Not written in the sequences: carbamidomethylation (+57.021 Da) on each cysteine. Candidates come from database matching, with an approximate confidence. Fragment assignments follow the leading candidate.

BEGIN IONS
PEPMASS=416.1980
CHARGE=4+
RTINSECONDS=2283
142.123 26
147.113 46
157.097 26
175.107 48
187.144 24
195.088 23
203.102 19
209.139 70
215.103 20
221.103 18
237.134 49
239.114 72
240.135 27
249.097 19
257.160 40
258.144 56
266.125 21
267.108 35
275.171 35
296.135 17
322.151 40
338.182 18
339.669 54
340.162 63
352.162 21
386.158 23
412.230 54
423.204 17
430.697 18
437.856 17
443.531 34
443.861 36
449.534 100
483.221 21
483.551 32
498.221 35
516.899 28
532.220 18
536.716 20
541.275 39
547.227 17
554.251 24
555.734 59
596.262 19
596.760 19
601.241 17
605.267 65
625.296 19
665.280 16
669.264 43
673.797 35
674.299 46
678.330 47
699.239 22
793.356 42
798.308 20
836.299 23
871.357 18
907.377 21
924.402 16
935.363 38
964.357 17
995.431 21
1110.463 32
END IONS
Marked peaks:
147.113	y1 +K
275.171	y2 +Q
412.230	y3 +H
541.275	y4 +E
678.330	y5 +H
339.669	y5++
793.356	y6 +D
924.402	y7 +M
995.431	y8 +A
498.221	y8++
1110.463	y9 +D
555.734	y9++
605.267	y10++ +V
673.797	y11++ +H
449.534	y11+++
483.221	y12+++ +T
516.899	y13+++ +T
257.160	y2-H2O
258.144	y2-NH3
907.377	y7-NH3
596.262	y10-H2O++
596.760	y10-NH3++
665.280	y11-NH3++
187.144	a2
175.107	internal-TT-CO
203.102	internal-TT
209.139	internal-HV-CO
215.103	internal-VD
221.103	internal-TH-H2O
237.134	internal-HV
239.114	internal-TH
249.097	internal-HE-H2O
266.125	internal-HQ
267.108	internal-HE
322.151	internal-TTH-H2O
338.182	internal-THV
340.162	internal-TTH
352.162	internal-HVD
483.551	y12+++ isotope
674.299	y11++ isotope
Ranked matches:
- LTTHVDAMDHEHQK 0.99
Modifications: none
Molecular formula: C69H108N22O24S
Mass error: +0.1 ppm
Organism: Bdellovibrio bacteriovorus
Order not shown by the fragments: none

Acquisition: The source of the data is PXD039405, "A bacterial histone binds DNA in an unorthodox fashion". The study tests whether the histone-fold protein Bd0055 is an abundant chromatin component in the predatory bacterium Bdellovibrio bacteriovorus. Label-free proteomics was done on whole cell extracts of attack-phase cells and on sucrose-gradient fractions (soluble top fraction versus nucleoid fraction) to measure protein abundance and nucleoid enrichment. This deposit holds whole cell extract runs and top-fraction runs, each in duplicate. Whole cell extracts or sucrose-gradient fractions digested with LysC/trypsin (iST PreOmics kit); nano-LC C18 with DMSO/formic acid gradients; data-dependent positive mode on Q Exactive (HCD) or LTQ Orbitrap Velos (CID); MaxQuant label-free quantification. Recorded for this sample: organism: Bdellovibrio bacteriovorus; material: cells; extract: whole cell extract; method: Q Exactive, HCD, 120 min gradient. The protease here was trypsin. The fragments were produced by HCD.